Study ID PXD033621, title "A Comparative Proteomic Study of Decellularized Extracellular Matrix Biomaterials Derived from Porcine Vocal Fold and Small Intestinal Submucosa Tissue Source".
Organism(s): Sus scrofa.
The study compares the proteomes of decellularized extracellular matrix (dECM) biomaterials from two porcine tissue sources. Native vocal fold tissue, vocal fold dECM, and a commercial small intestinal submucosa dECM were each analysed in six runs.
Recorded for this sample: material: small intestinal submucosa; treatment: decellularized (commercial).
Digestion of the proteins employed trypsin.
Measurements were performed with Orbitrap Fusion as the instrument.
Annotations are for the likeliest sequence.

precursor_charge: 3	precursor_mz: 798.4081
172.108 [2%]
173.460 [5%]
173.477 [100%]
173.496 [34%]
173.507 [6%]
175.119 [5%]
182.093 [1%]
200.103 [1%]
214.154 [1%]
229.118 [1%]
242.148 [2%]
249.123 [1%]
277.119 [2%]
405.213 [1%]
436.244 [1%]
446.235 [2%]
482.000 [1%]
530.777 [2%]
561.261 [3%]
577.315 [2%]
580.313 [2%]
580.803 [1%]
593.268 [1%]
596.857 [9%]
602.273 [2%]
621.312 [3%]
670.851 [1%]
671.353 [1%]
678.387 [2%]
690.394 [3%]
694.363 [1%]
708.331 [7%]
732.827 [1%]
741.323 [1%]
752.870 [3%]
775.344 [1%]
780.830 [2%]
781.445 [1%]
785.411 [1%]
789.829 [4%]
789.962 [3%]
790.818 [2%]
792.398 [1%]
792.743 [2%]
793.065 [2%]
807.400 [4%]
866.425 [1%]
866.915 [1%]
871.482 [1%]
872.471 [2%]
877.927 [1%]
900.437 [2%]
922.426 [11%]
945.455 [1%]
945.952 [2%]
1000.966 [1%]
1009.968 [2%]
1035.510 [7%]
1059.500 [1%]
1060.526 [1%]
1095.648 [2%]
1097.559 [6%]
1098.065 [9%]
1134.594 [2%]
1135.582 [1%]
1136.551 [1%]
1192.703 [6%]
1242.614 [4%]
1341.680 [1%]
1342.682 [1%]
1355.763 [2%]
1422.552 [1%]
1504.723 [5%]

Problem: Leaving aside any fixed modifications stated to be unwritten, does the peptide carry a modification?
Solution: No, there is none to report.

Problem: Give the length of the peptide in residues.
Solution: 22 residues.

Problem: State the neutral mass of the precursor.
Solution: Computed: 2392.202 Da. Method: (m/z − 1.00728) × 3.

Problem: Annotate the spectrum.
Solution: 175.12 is y1 +R; 446.24 is y4 +AAE; 561.26 is y5 +D; 708.33 is y6 +F; 807.40 is y7 +V; 922.43 is y8 +D; 1035.51 is y9 +L; 1134.59 is y10 +V; 1504.72 is y14; 752.87 is y14++; 877.93 is y16++ +HL; 1097.56 is y20++; 200.10 is b2 +QA; 182.09 is b2-H2O; 871.48 is b8-H2O; 872.47 is b8-NH3; 436.24 is b8-H2O++; 1242.61 is b12-NH3; 621.31 is b12-H2O++; 1341.68 is b13-NH3; 670.85 is b13-H2O++; 671.35 is b13-NH3++; 172.11 is a2; 792.40 is prec-H2O+++; 792.74 is prec-NH3+++; 690.39 is int. PQTIHL; 1098.07 is y20++ isotope; 1342.68 is b13-NH3 isotope

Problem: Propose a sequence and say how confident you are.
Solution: {"QAPQTIHLPSGEVLDVFDAAER": "very strong"}

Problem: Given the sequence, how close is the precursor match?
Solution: With a calculated m/z of 798.4080, the error comes to +0.1 ppm.

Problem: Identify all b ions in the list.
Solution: b2.

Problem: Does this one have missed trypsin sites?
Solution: No, none.